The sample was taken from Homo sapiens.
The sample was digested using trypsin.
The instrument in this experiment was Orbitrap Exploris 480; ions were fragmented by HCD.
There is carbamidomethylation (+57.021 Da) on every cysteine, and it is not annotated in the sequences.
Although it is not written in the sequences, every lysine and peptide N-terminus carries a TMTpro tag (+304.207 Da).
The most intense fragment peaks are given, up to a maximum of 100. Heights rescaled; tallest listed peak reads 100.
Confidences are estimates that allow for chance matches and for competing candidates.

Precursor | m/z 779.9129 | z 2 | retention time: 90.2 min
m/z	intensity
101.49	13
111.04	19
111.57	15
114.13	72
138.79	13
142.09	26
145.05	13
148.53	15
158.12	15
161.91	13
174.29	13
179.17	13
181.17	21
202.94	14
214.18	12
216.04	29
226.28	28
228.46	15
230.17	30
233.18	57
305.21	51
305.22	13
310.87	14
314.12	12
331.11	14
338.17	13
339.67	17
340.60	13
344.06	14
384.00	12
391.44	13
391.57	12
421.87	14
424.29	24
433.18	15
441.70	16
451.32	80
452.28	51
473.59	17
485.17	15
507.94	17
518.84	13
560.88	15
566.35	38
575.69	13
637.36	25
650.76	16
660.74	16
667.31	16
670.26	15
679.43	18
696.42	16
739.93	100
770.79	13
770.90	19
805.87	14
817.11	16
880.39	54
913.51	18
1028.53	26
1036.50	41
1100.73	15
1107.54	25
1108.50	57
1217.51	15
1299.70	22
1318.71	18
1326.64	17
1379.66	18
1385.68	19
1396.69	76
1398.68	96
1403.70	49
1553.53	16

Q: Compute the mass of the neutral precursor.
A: The calculation (m/z − 1.00728) × 2 returns 1557.811 Da.

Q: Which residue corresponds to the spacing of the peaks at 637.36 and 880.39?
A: They sit 243.03 apart, and that matches tyrosine (Y) with phosphorylation (residue mass 243.03).

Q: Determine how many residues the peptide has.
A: Length: 7 residues.

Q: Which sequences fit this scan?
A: FANY(ph)IDK (confidence 99%)

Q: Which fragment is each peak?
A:
mz,ion
216.04,imm Y(ph)
305.21,cleaved tag
424.29,a1
451.32,y1
452.28,b1
566.35,y2
637.36,b3
679.43,y3
770.90,precursor-H2O^2
880.39,b4
1036.50,y5
1107.54,y6
1108.50,b6